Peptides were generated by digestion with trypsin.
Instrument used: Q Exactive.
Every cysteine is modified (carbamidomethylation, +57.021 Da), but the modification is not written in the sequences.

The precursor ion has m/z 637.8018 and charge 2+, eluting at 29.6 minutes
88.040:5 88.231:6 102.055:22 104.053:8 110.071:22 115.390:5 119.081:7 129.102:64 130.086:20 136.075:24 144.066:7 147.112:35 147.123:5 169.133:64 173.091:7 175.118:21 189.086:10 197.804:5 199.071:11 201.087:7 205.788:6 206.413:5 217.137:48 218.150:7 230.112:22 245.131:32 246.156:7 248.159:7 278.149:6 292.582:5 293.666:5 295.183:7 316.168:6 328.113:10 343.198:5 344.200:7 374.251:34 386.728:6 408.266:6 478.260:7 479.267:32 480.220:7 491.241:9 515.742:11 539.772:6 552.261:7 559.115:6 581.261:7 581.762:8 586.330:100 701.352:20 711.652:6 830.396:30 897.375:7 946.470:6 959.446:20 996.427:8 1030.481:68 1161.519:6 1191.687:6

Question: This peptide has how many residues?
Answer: It has 11 residues.

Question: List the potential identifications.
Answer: LMAEEDPDKAR
ID confidence: good, 90%

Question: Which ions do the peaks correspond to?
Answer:
88.040: Imm-D
102.055: Imm-E
104.053: Imm-M
173.091: internal AE-CO
175.118: y_1
201.087: internal AE
217.137: a_2
245.131: b_2
246.156: y_2
293.666: y_5^2+
316.168: b_3
328.113: internal DPD
374.251: y_3
480.220: y_8^2+
515.742: y_9^2+
581.261: y_10^2+
581.762: y_10^2+ isotope
586.330: y_5
701.352: y_6
830.396: y_7
959.446: y_8
1030.481: y_9
1161.519: y_10

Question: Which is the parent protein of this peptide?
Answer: PAT complex subunit CCDC47 (MEDL_14961, A0A8S3QXI2), residues 299 to 309.

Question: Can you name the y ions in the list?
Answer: y1, y2, y3, y5, y6, y7, y8, y9 and y10.

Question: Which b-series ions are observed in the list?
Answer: b2 and b3.

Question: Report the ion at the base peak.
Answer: Ion: y_5. m/z: 586.330. Corresponds to the last 5 residues (PDKAR), charge 1+.